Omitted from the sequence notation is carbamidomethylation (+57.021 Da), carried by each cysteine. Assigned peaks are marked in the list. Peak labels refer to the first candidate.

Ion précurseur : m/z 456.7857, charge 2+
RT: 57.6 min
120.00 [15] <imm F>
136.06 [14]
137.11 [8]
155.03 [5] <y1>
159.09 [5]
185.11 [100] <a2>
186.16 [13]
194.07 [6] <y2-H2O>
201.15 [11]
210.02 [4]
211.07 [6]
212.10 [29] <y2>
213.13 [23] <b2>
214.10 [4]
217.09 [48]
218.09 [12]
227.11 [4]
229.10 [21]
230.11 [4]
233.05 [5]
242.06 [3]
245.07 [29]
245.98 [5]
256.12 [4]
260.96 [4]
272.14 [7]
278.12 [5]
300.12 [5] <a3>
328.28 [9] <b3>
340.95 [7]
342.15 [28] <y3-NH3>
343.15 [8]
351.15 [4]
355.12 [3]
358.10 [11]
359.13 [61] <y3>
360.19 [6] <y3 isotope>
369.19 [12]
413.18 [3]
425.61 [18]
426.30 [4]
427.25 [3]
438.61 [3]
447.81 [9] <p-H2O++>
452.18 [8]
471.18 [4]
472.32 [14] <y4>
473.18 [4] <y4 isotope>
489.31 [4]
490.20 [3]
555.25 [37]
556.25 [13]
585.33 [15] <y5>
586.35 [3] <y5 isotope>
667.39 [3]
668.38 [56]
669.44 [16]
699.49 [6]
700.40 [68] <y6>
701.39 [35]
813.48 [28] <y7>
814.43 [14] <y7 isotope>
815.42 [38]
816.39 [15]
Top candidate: VLDLIFGK[Label:13C(6)15N(2)] (very high)
PTMs: a heavy SILAC label on K8; Theoretical neutral mass: 911.5572 Da; Backbone bonds with an ion: 7 of 7; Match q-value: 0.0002; Protein's organism: Saccharomyces cerevisiae; Measured neutral mass: 911.557 Da; Residues the ladder does not order: none

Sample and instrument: The sample was taken from Saccharomyces cerevisiae. The study asks whether the conserved aspartic protease Ddi1 helps repair DNA-protein crosslinks in budding yeast. Chromatin from yeast lacking WSS1 and DDI1, complemented with either wild-type DDI1 or the protease-dead ddi1-D220A and treated with hydroxyurea, was compared by SILAC proteomics. Sample details: material: chromatin fraction. Digestion was done with trypsin. The fragmentation method was HCD, and the measurements were made on Orbitrap Fusion. Fragment masses are of low resolution, good to about 0.5 m/z.